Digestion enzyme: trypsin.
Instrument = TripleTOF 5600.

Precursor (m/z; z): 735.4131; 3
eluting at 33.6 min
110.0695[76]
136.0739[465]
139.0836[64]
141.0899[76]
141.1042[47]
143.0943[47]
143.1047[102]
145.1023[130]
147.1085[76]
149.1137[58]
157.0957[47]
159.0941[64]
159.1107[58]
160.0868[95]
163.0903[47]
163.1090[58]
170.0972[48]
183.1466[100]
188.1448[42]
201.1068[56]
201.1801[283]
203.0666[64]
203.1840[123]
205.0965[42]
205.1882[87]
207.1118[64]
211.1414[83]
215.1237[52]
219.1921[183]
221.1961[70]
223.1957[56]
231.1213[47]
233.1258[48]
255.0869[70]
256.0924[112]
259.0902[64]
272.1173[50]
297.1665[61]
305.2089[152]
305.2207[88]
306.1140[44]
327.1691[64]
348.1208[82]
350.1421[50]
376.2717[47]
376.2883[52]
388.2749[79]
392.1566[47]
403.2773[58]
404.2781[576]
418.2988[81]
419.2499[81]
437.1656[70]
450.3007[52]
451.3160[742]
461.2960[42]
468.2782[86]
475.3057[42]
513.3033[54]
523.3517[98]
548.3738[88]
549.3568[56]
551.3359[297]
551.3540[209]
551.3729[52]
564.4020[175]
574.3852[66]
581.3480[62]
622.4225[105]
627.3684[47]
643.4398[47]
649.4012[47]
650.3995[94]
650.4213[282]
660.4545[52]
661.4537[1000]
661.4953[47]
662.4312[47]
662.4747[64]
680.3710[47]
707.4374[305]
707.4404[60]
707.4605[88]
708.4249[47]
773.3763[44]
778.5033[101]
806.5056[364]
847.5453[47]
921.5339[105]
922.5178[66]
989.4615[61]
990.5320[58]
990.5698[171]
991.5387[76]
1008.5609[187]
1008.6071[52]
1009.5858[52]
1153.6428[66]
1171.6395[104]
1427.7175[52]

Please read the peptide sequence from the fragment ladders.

At charge 3+, a precursor m/z of 735.4131 gives a neutral mass of 2203.217 Da.

y ladder, read from the C-terminal end, beginning with water plus a proton (19.018):
y1 451.3160: +432.2982 = K(+304.21)
y2 564.4020: +113.0860 = L/I
y3 661.4537: +97.0517 = P
y 847.5453: +186.0916 = possibly W, or S + V (order not shown)
From the final y ion to the whole peptide (MH+): 1356.68 = an unassigned stretch

In the b series, reading runs from the N-terminus and begins at a proton (1.007):
b1 404.2781: +403.2708 = V with the terminal +304.21
b2 551.3540: +147.0759 = F
b3 650.4213: +99.0673 = V
b4 707.4404: +57.0191 = G
b5 806.5056: +99.0652 = V
b6 921.5339: +115.0283 = D
b7 1008.5609: +87.0270 = S
b8 1171.6395: +163.0786 = Y

From b 1171.6395, y 847.5453 and the neutral mass: 186.05 = possibly A + D, or E + G (order not shown)

Combined: [iTRAQ8plex]-VFVGVDSY[186.05][186.0916]PLK[iTRAQ8plex]. These steps give only the mass of each gap. L stands for leucine or isoleucine, which have the same mass.

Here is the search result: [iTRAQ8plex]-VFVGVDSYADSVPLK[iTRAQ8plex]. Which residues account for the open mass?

186.05 = AD (calculated 186.064)
186.0916 = SV (calculated 186.100)
Its calculated mass is 2203.235 Da, and the precursor gives 2203.217.

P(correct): 99%
Marked peaks: 451.32 y1, 564.40 y2, 661.45 y3, 847.55 y5, 404.28 b1, 551.35 b2, 650.42 b3, 707.44 b4, 806.51 b5, 921.53 b6, 1008.56 b7, 1171.64 b8, 643.44 y3-H2O, 990.57 b7-H2O, 376.29 a1, 523.35 a2, 622.42 a3, 157.10 int. VG, 203.07 int. DS, 437.17 int. DSYA, 136.07 Imm-Y